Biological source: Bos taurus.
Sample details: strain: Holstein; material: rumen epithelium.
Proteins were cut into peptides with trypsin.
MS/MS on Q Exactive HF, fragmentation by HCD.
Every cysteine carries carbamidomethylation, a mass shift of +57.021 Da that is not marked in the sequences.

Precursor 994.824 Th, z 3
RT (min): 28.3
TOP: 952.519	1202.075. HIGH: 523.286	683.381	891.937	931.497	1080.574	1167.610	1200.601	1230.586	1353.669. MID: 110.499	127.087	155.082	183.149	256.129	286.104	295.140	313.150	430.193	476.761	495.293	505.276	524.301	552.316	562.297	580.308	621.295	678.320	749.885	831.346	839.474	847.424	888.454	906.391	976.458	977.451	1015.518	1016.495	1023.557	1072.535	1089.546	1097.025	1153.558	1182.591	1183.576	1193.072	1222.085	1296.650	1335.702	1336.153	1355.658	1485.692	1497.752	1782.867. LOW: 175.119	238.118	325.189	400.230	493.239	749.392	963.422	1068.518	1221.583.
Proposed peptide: no confident match
Neutral mass: 2981.450 Da